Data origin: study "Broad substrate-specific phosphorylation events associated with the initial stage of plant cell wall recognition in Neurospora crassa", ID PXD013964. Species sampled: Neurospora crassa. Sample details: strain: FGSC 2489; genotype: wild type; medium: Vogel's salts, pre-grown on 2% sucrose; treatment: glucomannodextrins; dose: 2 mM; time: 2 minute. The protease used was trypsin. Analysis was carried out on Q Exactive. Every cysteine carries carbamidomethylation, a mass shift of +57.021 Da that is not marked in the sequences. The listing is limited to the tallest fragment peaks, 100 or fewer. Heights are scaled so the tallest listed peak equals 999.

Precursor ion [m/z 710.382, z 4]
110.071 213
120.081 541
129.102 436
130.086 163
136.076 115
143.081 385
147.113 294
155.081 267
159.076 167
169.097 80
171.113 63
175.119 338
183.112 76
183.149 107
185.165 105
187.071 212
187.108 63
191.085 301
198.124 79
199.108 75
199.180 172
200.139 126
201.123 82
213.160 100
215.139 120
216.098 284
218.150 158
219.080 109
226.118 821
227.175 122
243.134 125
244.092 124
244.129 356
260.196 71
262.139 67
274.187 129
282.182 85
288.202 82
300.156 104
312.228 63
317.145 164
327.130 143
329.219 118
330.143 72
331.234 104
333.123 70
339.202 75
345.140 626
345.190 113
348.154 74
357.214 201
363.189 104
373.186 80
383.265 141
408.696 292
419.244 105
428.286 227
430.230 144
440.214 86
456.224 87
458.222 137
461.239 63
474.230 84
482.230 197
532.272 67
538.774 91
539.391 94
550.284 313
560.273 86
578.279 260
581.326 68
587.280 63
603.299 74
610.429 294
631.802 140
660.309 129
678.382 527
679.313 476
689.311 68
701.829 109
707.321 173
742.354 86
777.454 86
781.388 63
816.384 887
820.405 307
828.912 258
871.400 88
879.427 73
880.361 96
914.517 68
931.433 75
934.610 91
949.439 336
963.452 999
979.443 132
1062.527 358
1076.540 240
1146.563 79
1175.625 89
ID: KVVLVAVPGAFTPTCQQQHVPSYLAK [90%]
PTMs: only the fixed ones
Molecular formula: C130H208N34O35S
Monoisotopic mass: 2837.5262 Da
Bond coverage: 11 of 25
Protein: Thioredoxin peroxidase (NCU03151, Q7SDU1)
Position in protein: 46-71
Organism: Neurospora crassa
Measured neutral mass: 2837.499 Da
What each peak is: 147.11 = y1+ | 218.15 = y2+ | 331.23 = y3+ | 581.33 = y5+ | 678.38 = y6+ | 777.45 = y7+ | 914.52 = y8+ | 828.91 = y14++ | 539.39 = b5+ | 610.43 = b6+ | 934.61 = b10+ | 129.10 = y1-H2O+ | 130.09 = y1-NH3+ | 200.14 = y2-H2O+ | 201.12 = y2-NH3+ | 820.41 = y14-NH3++ | 110.07 = imm H | 120.08 = imm F | 136.08 = imm Y